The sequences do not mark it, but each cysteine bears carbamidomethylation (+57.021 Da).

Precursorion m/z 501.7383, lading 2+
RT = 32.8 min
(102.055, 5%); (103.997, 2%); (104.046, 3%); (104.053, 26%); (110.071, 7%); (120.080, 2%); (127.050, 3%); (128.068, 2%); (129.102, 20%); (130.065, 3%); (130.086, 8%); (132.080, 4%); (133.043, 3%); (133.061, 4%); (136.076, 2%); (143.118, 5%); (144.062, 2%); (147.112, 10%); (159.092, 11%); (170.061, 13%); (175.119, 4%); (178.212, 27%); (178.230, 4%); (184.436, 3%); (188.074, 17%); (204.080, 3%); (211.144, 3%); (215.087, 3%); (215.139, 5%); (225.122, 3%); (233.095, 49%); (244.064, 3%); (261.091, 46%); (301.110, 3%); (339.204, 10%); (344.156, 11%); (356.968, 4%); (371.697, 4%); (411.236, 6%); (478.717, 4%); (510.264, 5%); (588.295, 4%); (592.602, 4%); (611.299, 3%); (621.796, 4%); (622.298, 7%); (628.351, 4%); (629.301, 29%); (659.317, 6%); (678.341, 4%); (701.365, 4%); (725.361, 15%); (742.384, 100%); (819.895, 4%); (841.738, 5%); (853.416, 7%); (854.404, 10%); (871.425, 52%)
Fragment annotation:
742.384: y7
871.425: y8
233.095: a2
261.091: b2
629.301: y6
104.053: imm(M)
725.361: y7-NH3
344.156: y4
854.404: y8-NH3
853.416: y8-H2O
659.317: b5
102.055: imm(E)
133.061: y1
371.697: y7(2+)
Best match: MELERPGGN
How sure: very high
PTMs: none
Formula: C40H67N13O15S
Calculated mass: 1001.4600 Da
Bond coverage: 5 of 8
Specificity: one end was not made by the enzyme
Order not fixed by the main ion series: E4-R5, P6-G8

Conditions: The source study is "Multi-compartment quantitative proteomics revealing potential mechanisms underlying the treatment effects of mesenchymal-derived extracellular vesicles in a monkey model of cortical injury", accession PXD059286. This sample is of Macaca mulatta origin. Sample conditions: material: depleted plasma; health: cortical injury of primary motor cortex; time: 14 days after injury (before second infusion). The proteins had been digested by trypsin. Instrument: Orbitrap Fusion Lumos, HCD.